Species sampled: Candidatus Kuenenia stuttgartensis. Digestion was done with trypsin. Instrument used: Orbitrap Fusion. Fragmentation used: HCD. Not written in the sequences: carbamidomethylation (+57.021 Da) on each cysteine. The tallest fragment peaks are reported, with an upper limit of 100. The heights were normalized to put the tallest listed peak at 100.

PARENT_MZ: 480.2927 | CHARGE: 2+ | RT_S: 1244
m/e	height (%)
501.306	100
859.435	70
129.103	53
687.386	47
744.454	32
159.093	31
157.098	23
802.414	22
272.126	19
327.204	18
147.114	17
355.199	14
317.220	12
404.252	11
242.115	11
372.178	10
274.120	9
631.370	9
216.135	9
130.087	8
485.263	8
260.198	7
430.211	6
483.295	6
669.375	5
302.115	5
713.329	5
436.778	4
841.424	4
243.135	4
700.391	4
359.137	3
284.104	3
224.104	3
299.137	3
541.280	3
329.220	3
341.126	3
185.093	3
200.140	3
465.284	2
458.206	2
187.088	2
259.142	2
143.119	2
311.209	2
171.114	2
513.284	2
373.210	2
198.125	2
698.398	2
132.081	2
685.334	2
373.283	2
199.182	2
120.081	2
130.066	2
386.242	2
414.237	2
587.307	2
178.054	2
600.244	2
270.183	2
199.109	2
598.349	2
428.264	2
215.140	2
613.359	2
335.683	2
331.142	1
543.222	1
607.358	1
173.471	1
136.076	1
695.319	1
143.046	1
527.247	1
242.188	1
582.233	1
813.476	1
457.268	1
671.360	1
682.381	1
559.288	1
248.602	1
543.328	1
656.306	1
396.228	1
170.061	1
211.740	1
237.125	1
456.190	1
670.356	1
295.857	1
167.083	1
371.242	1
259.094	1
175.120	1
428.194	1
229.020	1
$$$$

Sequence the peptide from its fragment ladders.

The precursor is at m/z 480.2927, its charge is 2+, and its neutral mass is 958.571 Da.

We read the y series from the C-terminus, starting from water plus a proton (19.018):
y1 147.114: +128.096 = K
y2 260.198: +113.084 = L/I
y3 373.283: +113.085 = L/I
y5 631.370: +258.087 = perhaps E + E
y6 744.454: +113.084 = L/I
Subtract the last y ion from the whole peptide (MH+): 215.12 = a gap consistent with K + S

Beginning at a proton (1.007), read the b ions from the N-terminus:
b2 216.135: +215.128 = a gap consistent with K + S
b3 329.220: +113.085 = L/I
b5 587.307: +258.087 = perhaps E + E
b6 700.391: +113.084 = L/I
b7 813.476: +113.085 = L/I
The gap from the last b ion to the whole peptide (MH+, less water) is 128.09, which corresponds to K

So far the sequence reads (215.128 Da)L(258.087 Da)LLK, with masses in place of the unread parts. L is written for L/I.

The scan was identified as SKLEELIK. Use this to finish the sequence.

215.128: SK, 215.127 by calculation
258.087: EE, 258.085 by calculation
The peptide's calculated mass is 958.570 Da.

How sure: almost certain, 99%
Assigned peaks: 147.114: y1, 260.198: y2, 373.283: y3, 631.370: y5, 744.454: y6, 436.778: y7^2, 216.135: b2, 329.220: b3, 587.307: b5, 700.391: b6, 813.476: b7, 129.103: y1-H2O, 130.087: y1-NH3, 242.188: y2-H2O, 613.359: y5-H2O, 428.264: y7-NH3^2, 198.125: b2-H2O, 199.109: b2-NH3, 311.209: b3-H2O, 682.381: b6-H2O
Probable second peptide in the scan: VGDWPSGIK (2+, m/z 479.75): 157.098: b2, 272.126: b3, 317.220: y3, 404.252: y4, 458.206: b4, 501.306: y5, 687.386: y6, 802.414: y7, 859.435: y8